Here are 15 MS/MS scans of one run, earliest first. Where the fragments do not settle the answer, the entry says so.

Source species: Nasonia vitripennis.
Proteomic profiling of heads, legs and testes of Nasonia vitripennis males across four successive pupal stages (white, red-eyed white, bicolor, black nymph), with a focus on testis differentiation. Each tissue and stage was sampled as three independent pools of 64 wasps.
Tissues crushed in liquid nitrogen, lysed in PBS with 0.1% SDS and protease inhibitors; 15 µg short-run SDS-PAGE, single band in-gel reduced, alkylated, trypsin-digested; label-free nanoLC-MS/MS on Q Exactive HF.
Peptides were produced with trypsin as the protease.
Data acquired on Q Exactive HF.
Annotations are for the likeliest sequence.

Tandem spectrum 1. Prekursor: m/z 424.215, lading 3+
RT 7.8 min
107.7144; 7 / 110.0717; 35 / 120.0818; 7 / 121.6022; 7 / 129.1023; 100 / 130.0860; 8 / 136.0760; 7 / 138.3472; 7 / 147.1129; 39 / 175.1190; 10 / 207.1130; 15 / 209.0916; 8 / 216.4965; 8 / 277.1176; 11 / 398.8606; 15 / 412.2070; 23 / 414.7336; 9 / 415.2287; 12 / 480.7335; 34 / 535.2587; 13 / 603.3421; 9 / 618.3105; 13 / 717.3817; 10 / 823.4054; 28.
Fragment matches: nothing assigned
First choice: none found

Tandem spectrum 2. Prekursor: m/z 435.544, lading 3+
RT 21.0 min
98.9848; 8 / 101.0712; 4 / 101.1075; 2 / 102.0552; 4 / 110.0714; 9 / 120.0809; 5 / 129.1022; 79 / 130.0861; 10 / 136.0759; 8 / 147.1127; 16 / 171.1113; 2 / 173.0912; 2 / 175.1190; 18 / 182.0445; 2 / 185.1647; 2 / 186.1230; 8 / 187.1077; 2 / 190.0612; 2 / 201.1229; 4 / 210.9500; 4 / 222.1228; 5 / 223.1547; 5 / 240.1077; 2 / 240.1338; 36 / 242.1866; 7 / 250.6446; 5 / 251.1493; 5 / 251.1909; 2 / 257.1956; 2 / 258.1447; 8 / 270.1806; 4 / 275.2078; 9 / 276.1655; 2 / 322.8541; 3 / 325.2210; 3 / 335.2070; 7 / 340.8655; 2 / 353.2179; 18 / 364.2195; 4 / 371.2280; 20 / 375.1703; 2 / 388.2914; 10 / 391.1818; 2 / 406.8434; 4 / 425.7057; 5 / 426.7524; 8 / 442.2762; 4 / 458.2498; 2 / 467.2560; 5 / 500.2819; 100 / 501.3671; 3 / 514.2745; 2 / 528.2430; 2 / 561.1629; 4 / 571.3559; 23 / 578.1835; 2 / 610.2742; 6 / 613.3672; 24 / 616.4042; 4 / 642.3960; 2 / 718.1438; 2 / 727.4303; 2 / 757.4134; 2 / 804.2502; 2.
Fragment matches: nothing assigned
First choice: no reliable match

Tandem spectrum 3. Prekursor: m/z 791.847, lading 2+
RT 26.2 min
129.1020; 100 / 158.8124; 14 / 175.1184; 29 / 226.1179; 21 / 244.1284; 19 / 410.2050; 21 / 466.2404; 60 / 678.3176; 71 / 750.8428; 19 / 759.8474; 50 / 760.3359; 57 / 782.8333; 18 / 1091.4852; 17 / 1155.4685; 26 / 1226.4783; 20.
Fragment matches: nothing assigned
First choice: no peptide assigned

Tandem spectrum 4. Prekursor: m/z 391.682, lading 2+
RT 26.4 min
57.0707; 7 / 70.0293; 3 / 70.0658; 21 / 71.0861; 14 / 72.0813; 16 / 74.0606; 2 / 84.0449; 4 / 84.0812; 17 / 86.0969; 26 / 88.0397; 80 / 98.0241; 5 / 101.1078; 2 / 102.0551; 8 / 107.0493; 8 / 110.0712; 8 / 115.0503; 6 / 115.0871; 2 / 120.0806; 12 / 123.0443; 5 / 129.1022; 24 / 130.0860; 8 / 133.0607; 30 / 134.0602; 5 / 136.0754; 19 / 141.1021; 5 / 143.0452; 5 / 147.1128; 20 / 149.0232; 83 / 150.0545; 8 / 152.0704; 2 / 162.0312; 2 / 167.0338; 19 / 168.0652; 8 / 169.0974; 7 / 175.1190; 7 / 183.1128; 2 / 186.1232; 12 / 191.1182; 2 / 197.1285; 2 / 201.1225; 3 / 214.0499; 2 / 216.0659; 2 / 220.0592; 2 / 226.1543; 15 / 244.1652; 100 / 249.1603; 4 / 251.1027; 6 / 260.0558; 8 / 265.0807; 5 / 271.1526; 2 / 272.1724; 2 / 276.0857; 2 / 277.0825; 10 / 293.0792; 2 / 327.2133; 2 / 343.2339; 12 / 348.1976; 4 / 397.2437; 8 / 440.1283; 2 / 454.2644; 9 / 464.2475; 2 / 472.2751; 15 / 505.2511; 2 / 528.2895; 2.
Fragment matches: nothing assigned
First choice: unknown

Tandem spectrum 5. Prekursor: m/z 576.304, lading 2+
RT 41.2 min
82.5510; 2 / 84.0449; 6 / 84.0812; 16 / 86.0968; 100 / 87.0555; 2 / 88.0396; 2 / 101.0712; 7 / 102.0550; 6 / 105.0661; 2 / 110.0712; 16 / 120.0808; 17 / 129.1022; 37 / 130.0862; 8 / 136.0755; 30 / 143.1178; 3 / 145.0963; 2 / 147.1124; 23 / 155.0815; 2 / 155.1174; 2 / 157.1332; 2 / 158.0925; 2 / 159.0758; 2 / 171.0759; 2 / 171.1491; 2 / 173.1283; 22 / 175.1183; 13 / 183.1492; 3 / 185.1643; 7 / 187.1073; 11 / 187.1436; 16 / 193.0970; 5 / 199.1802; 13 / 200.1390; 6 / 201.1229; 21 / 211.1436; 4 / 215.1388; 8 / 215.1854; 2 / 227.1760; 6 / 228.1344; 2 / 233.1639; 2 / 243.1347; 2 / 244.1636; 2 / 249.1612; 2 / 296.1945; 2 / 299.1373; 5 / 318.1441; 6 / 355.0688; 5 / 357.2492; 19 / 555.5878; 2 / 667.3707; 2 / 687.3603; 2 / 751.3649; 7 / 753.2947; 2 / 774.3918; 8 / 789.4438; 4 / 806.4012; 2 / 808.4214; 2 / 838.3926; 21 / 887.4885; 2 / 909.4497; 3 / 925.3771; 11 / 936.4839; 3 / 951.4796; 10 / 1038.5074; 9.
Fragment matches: y1 = 147.1124, y6 = 751.3649, y7 = 838.3926, y8 = 951.4796, y9 = 1038.5074, b2 = 201.1229, y1-H2O = 129.1022, y1-NH3 = 130.0862, y7-CH4SO = 774.3918, b3-H2O = 296.1945, a2 = 173.1283, immonium E-H2O = 84.0449, immonium K-NH3 = 84.0812, immonium L/I = 86.0968, immonium N = 87.0555, immonium E = 102.0550
First choice: LSLSTNM[Oxidation]IEK
Estimated probability: 75%
Runners-up: none

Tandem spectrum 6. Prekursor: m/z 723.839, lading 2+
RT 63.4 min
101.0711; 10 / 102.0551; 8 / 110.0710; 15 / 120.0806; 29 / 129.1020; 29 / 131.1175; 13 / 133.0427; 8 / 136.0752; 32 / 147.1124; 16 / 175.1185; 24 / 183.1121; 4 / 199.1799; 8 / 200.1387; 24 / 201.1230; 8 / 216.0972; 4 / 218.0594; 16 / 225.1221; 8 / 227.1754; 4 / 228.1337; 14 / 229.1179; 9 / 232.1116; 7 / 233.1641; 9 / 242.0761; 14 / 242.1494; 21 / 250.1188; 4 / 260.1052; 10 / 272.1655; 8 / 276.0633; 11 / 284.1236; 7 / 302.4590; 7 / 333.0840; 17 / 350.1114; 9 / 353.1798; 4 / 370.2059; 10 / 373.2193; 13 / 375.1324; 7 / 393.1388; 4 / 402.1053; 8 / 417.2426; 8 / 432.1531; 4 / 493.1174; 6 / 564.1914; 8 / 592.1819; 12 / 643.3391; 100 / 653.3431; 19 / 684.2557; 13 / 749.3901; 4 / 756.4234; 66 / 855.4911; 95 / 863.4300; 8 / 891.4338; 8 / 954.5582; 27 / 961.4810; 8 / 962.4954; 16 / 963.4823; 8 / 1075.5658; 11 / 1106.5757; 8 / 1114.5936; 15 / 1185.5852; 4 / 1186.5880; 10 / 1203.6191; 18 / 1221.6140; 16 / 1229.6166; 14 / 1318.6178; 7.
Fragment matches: nothing assigned
First choice: unidentified

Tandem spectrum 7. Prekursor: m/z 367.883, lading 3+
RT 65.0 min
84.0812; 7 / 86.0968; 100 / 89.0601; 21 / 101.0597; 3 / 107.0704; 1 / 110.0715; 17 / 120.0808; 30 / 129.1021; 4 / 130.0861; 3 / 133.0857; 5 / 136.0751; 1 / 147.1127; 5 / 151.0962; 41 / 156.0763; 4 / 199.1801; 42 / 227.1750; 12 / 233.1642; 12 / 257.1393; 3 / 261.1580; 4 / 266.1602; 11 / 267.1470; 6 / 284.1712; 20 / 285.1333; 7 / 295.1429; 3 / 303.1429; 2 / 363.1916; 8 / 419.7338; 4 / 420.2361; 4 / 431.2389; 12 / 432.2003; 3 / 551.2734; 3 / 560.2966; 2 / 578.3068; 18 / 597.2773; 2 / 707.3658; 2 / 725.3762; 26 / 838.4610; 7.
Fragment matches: nothing assigned
First choice: unidentified

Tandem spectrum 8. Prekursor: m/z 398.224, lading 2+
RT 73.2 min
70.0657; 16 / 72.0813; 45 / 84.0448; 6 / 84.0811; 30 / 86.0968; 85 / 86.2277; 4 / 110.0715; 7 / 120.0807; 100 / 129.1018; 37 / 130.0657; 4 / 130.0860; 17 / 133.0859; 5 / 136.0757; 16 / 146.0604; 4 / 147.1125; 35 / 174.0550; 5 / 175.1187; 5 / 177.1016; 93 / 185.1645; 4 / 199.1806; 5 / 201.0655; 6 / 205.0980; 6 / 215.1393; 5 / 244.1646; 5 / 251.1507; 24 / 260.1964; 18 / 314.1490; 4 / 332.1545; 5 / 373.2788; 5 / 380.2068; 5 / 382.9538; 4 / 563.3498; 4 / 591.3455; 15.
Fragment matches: y1 = 147.1125, y2 = 260.1964, y3 = 373.2788, y5 = 591.3455, b2 = 205.0980, y1-H2O = 129.1018, y1-NH3 = 130.0860, a2 = 177.1016, immonium K-NH3 = 84.0811, immonium L/I = 86.0968, immonium F = 120.0807
First choice: GFM[Oxidation]AILK
Estimated probability: 55%
Runners-up: none

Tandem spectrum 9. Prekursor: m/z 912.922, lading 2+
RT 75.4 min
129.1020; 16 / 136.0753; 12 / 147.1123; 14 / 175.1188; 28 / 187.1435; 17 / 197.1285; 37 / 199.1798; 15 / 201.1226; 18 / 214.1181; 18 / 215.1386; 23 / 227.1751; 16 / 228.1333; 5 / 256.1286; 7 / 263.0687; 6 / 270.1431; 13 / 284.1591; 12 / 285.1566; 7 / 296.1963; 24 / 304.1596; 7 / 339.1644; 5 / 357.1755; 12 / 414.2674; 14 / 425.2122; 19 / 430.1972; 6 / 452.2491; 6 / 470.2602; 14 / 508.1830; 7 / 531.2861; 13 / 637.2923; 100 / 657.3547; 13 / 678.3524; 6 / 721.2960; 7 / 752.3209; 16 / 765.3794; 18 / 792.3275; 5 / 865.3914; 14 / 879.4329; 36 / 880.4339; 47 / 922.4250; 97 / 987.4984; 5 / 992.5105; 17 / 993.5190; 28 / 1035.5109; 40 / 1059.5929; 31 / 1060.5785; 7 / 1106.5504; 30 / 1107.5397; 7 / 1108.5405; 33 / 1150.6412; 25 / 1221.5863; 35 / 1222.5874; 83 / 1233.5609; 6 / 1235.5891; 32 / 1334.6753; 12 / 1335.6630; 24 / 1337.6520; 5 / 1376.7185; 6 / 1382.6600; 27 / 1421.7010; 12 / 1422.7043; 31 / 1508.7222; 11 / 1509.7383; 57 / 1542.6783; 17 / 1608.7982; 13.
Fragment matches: nothing assigned
First choice: not identified
A peptide near this m/z would explain some peaks: ITVSSINDINSFNLER, charge 2, m/z 911.47; its peaks: y1 = 175.1188, b2 = 215.1386, y2 = 304.1596, y4 = 531.2861, y5 = 678.3524, y7 = 879.4329, y8 = 992.5105, y9 = 1107.5397, y10 = 1221.5863, y11 = 1334.6753, y12 = 1421.7010

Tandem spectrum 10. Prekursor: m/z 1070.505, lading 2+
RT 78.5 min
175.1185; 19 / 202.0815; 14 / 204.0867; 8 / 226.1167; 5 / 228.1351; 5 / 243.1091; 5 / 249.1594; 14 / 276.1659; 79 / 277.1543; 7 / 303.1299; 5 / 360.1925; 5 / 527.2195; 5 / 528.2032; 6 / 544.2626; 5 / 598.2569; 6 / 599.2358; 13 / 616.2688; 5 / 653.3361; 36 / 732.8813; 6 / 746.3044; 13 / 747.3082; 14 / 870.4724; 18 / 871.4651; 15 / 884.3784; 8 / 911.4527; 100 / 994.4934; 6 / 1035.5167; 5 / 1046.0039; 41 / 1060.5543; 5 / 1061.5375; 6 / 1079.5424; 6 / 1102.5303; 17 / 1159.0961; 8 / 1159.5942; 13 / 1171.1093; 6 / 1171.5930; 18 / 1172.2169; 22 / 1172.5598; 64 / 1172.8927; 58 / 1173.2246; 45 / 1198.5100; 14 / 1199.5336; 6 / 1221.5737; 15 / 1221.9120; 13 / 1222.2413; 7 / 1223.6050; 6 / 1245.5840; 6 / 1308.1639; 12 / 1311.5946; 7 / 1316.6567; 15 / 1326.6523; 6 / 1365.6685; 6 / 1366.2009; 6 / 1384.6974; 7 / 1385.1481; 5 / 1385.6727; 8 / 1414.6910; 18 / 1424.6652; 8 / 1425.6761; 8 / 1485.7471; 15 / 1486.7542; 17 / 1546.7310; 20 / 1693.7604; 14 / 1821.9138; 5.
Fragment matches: y1 = 175.1185, y2 = 276.1659, y8 = 1035.5167, y9 = 1172.5598, b2 = 202.0815
First choice: NSHNNKC[Carbamidomethyl]IHQEPEIYTR
Estimated probability: 30%
Runners-up: none

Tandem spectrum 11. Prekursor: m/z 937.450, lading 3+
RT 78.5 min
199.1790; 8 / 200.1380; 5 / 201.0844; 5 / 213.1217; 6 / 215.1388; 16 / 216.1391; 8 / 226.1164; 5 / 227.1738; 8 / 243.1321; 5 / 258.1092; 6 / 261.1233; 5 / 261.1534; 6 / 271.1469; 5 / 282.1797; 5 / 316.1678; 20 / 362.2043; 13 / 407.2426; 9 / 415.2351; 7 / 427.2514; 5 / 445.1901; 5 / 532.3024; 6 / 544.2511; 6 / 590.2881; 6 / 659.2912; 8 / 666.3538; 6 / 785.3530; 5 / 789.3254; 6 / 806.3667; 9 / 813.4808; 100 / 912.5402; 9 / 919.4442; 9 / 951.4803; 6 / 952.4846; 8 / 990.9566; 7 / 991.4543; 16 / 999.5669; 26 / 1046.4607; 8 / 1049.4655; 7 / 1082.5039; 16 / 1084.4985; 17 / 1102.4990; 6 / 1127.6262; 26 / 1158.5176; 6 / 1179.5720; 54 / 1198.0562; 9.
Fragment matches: nothing assigned
First choice: unidentified

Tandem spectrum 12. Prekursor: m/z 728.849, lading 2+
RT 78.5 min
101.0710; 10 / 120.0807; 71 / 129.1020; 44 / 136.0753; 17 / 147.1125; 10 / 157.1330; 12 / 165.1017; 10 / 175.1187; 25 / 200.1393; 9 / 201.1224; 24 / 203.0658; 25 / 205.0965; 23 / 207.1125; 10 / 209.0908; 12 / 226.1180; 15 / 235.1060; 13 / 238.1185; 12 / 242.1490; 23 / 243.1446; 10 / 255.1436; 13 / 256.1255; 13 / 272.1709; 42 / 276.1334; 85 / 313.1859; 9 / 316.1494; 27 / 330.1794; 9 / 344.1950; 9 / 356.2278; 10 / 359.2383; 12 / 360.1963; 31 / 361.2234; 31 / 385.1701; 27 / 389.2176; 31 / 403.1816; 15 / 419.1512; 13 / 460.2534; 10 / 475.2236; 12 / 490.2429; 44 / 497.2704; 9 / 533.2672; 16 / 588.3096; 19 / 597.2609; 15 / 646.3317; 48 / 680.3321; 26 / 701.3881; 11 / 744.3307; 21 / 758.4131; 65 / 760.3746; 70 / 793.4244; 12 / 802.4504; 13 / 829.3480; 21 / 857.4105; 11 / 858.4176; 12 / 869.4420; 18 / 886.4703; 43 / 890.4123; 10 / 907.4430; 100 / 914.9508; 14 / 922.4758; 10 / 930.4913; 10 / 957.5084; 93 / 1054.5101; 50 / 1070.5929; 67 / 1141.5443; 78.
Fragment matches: nothing assigned
First choice: unidentified

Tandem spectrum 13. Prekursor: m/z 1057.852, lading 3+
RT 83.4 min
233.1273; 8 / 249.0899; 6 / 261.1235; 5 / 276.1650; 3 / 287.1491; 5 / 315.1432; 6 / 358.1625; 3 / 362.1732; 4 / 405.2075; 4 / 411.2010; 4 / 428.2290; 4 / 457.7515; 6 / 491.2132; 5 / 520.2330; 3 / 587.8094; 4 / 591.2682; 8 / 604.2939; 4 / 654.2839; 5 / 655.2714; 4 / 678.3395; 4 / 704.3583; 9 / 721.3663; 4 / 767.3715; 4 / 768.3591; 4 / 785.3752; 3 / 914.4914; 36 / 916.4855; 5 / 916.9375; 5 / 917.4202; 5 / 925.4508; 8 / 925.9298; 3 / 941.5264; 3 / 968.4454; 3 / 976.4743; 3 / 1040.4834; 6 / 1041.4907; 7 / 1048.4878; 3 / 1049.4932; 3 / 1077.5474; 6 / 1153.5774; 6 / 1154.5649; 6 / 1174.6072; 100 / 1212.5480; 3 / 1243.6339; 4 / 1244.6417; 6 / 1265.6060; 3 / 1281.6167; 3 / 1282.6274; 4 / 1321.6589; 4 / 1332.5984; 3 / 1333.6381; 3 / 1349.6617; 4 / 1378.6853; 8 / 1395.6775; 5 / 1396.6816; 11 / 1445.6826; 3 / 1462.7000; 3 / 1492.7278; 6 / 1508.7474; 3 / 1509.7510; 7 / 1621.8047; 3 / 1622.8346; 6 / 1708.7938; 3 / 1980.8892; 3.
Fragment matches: nothing assigned
First choice: no peptide assigned
A peptide near this m/z would explain some peaks: TM[Oxidation]LELLNQLDGFSSTADIK, charge 2, m/z 1056.54; its peaks: b2 = 249.0899, b3 = 362.1732, b4 = 491.2132, y10 = 1040.4834, y11 = 1153.5774, y13 = 1395.6775

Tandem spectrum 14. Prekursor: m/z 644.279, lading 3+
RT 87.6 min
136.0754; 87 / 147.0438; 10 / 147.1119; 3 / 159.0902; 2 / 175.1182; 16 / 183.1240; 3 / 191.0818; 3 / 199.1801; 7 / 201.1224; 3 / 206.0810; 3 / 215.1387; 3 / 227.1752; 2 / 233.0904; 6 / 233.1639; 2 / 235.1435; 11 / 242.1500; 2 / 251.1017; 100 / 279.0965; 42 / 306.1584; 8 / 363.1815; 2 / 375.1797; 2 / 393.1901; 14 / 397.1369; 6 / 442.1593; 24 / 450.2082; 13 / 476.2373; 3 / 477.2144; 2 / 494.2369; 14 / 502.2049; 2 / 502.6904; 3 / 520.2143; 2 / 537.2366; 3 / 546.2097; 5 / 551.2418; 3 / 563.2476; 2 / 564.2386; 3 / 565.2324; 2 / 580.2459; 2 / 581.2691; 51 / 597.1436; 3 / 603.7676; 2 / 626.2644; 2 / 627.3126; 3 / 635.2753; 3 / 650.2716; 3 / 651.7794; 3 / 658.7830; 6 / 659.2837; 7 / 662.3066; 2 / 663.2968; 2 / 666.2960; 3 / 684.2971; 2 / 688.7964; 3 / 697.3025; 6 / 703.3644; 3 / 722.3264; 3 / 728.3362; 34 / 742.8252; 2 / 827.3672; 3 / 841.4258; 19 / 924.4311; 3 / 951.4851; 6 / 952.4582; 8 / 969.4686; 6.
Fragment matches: nothing assigned
First choice: no peptide assigned

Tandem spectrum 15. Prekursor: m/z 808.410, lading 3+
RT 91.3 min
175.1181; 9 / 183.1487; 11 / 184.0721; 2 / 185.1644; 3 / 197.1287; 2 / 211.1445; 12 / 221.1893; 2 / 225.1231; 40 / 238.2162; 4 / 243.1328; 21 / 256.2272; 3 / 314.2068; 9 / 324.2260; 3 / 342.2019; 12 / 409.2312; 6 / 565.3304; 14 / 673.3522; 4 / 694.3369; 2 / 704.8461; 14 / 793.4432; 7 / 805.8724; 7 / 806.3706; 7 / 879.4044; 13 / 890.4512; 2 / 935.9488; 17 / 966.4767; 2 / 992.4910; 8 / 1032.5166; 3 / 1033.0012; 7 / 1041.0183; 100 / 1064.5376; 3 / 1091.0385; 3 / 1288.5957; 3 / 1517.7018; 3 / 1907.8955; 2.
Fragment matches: nothing assigned
First choice: none found